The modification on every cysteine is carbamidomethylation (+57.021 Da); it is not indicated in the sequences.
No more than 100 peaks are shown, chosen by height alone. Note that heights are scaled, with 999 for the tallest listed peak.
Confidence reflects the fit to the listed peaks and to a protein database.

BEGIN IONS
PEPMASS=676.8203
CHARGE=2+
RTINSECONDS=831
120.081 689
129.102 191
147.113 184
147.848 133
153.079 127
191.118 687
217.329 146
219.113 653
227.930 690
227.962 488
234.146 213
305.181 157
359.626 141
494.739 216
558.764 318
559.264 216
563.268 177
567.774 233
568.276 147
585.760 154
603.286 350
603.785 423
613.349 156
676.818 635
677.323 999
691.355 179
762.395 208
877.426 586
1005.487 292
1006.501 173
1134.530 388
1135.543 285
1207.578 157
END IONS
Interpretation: FAEQDAKEEASK (secure, 99%)
Elemental formula: C57H89N15O23; Calculated mass: 1351.6256 Da; Precursor error: +0.3 ppm; Backbone bonds with an ion: 10 of 11; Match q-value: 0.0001; Neutral mass: 1351.626 Da; Residues the ladder does not order: none
Fragment assignments:
m/z 120.081: immonium F
m/z 129.102: y1-H2O
m/z 147.113: y1
m/z 191.118: a2
m/z 219.113: b2
m/z 234.146: y2
m/z 305.181: y3
m/z 494.739: y9-NH3 2+
m/z 558.764: y10-H2O 2+
m/z 559.264: y10-H2O 2+ iso1
m/z 563.268: y5
m/z 567.774: y10 2+
m/z 568.276: y10 2+ iso1
m/z 603.286: y11 2+
m/z 603.785: y11 2+ iso1
m/z 676.818: prec 2+
m/z 677.323: prec 2+ iso1
m/z 691.355: y6
m/z 762.395: y7
m/z 877.426: y8
m/z 1005.487: y9
m/z 1134.530: y10
m/z 1135.543: y10 iso1

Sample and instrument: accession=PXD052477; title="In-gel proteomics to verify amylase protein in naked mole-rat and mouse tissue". Organisms in this study: Mus musculus and Heterocephalus glaber. Recorded for this sample: extract: in-gel tryptic digest. The protease here was trypsin. Run on Orbitrap Exploris 480, fragmented with HCD.